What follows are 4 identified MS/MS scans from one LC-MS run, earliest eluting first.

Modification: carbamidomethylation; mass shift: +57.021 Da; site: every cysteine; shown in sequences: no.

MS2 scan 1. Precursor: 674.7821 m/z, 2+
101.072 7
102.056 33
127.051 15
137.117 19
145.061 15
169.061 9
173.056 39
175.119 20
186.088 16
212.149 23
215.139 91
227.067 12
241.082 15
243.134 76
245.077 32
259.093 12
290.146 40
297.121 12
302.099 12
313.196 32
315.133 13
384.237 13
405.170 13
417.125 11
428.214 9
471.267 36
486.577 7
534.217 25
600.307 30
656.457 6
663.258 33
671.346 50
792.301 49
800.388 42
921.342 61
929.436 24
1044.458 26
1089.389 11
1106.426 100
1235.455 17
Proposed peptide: LEGQEEEEDN[+0.9840]R - 0.99
Formula: C52H81N15O27
Precursor error: +5.2 ppm
Bond coverage: 9 of 10
Annotated peaks: immonium Q at 101.072, immonium E at 102.056, y(1) at 175.119, internal-GQ at 186.088, a(2) at 215.139, internal-ED-H2O at 227.067, internal-EE-H2O at 241.082, b(2) at 243.134, internal-ED at 245.077, internal-EE at 259.093, y(2) at 290.146, internal-EGQ-H2O at 297.121, internal-EGQ at 315.133, y(3) at 405.170, b(4) at 428.214, y(4) at 534.217, y(5) at 663.258, y(6) at 792.301, y(7) at 921.342, y(9)-NH3 at 1089.389, y(9) at 1106.426, y(10) at 1235.455

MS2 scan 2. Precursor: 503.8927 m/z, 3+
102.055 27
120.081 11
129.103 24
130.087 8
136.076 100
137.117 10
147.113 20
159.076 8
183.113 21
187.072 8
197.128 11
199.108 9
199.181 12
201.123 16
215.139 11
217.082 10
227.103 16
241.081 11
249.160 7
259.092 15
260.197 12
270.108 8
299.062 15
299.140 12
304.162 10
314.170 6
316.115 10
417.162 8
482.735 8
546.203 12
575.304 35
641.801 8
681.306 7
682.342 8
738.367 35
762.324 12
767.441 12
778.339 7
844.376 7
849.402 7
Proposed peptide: ASEEEPEYGEEIK - 0.99
Formula: C64H96N14O28
Precursor error: +2.9 ppm
Bond coverage: 7 of 12
Annotated peaks: immonium E at 102.055, y(1)-H2O at 129.103, y(1)-NH3 at 130.087, immonium Y at 136.076, y(1) at 147.113, b(2) at 159.076, internal-GE at 187.072, internal-EP-CO at 199.108, internal-SE at 217.082, internal-EP at 227.103, internal-EE-H2O at 241.081, internal-EE at 259.092, y(2) at 260.197, b(3)-H2O at 270.108, internal-GEE at 316.115, b(4) at 417.162, y(8)^2+ at 482.735, b(5) at 546.203, y(5) at 575.304, y(6) at 738.367, y(7)-H2O at 849.402

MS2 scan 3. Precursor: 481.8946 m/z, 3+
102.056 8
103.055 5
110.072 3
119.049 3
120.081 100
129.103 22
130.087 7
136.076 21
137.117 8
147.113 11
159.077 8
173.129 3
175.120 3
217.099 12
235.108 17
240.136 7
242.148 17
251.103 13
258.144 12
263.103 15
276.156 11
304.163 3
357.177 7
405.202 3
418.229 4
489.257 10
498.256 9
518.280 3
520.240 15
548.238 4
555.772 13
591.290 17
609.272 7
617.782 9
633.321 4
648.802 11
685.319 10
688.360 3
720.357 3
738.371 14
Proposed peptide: FDADEKGYIEEK - 0.99
Formula: C64H94N14O24
Precursor error: +3.8 ppm
Bond coverage: 9 of 11
Annotated peaks: immonium E at 102.056, immonium F at 120.081, y(1)-H2O at 129.103, y(1)-NH3 at 130.087, immonium Y at 136.076, y(1) at 147.113, a(2) at 235.108, y(2)-H2O at 258.144, b(2) at 263.103, y(2) at 276.156, y(3) at 405.202, y(8)-H2O^2+ at 489.257, y(8)^2+ at 498.256, y(4) at 518.280, b(9)^2+ at 520.240, y(9)^2+ at 555.772, y(10)^2+ at 591.290, y(11)^2+ at 648.802, y(6)-H2O at 720.357, y(6) at 738.371

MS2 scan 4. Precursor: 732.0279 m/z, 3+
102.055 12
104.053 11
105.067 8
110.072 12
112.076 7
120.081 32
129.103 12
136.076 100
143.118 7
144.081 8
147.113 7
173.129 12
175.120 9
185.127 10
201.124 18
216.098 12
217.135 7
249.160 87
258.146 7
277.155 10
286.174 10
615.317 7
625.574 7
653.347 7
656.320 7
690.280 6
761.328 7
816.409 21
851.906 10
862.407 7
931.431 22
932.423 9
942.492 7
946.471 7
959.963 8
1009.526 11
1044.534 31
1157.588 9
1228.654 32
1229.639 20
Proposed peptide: YISQN[+0.9840]DMIAILDYHNQVR - 0.90; alternatively YISQ[+0.9840]NDMIAILDYHNQVR - 0.05
Localization is not certain.
Formula: C96H148N26O31S
Precursor error: +4.3 ppm
Bond coverage: 9 of 17
Annotated peaks, taking the likeliest candidate: immonium M at 104.053, immonium H at 110.072, immonium Y at 136.076, internal-IS-CO at 173.129, y(1) at 175.120, internal-IA at 185.127, internal-IS at 201.124, internal-SQ at 216.098, a(2) at 249.160, b(2) at 277.155, y(5) at 653.347, y(6) at 816.409, y(14)^2+ at 851.906, y(7) at 931.431, y(8) at 1044.534, y(9) at 1157.588, y(10) at 1228.654

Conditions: Organism of origin: Homo sapiens. FFPE tissue protein extraction, Super-SILAC heavy reference spike-in, FASP digestion, strong anion exchange (SAX) fractionation into six fractions, LC-MS/MS on Q Exactive. Recorded for this sample: material: prostate tissue (FFPE radical prostatectomy); extract: whole cell protein extract, SAX fractionated; method: Super-SILAC spike-in reference, Q Exactive. Digestion was done with trypsin. Fragmentation technique: HCD.